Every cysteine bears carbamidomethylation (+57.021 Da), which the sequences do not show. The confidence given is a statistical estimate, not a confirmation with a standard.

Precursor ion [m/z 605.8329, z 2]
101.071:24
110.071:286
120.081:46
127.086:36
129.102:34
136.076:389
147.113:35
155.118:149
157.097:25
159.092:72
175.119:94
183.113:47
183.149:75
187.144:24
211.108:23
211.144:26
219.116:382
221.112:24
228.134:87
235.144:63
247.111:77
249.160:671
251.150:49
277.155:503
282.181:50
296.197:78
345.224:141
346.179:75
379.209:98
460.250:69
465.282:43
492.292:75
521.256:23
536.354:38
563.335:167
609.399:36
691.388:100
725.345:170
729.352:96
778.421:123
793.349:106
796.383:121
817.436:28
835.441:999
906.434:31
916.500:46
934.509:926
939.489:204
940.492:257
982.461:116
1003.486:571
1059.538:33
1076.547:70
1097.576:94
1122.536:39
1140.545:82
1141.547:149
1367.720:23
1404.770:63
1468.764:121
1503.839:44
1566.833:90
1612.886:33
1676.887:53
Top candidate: LYVGSQALGFR
Confidence in the match: 99%
Mods: none
Chemical formula: C56H87N15O15
Calculated mass: 1209.6506 Da
Precursor error: +0.5 ppm
Explained intensity: 50%
Cleavages seen: 9 of 10
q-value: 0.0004
Order not fixed by the main ion series: G9-F10
Peak annotations: y_1 (175.119), y_3 (379.209), y_4 (492.292), y_5 (563.335), y_6 (691.388), y_7 (778.421), y_8 (835.441), y_9 (934.509), y_10 (1097.576), b_2 (277.155), y_8-H2O (817.436), y_9-H2O (916.500), a_2 (249.160), int(VG-CO) (129.102), int(VG) (157.097), immonium Q (101.071), immonium F (120.081), immonium Y (136.076)

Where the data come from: The sample material stems from Nicotiana benthamiana. Recorded for this sample: material: leaf nuclear fractions and isolated Cajal bodies; extract: fluorescence-activated sorted nuclei and particles, crosslink reversed; method: label-free, Orbitrap Exploris 480, top20 HCD; pooled peak list. Digest: trypsin. Fragment m/z values are singly charged equivalents where a charge could be assigned, and as recorded otherwise.